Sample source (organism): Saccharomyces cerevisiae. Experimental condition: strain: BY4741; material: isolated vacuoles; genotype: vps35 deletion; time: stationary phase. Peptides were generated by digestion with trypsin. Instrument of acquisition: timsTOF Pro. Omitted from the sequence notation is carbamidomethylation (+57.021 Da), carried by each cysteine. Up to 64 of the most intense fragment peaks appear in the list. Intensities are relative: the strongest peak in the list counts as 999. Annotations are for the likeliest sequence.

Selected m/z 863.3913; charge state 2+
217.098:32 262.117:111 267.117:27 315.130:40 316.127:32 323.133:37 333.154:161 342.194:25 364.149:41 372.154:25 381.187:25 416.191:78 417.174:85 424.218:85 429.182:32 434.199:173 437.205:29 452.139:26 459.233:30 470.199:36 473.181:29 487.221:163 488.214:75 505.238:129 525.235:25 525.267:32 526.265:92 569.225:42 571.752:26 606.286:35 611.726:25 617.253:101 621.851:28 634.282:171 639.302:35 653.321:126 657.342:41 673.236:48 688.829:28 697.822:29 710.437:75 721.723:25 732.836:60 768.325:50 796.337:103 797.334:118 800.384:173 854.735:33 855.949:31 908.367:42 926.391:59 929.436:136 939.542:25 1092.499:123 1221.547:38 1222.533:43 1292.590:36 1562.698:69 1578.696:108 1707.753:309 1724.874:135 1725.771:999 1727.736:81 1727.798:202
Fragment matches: 262.117 (b2), 316.127 (b3-17), 333.154 (b3), 364.149 (int(AEY)), 416.191 (b4-18), 417.174 (b4-17), 424.218 (y3), 434.199 (b4), 487.221 (b5-18), 488.214 (b5-17), 505.238 (b5), 525.267 (y4), 569.225 (int(EYEF)), 606.286 (a6), 617.253 (b6-17), 634.282 (b6), 653.321 (y5), 732.836 (y12^2), 797.334 (b7), 800.384 (y6), 908.367 (b8-18), 926.391 (b8), 929.436 (y7), 1092.499 (y8), 1221.547 (y9), 1292.590 (y10), 1578.696 (y13), 1725.771 (prec)
Call: FNATAEYEFQTNYK (firm)
Modified residues: none
Monoisotopic mass: 1724.7682 Da
Precursor mass error: -0.1 ppm
Backbone bonds with an ion: 11 of 13
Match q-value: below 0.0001
From protein: Protein BIM1 (BIM1, P40013)
Location: 54-67
Taxon: Saccharomyces cerevisiae
Precursor neutral mass: 1724.768 Da
Order not fixed by the main ion series: N12-K14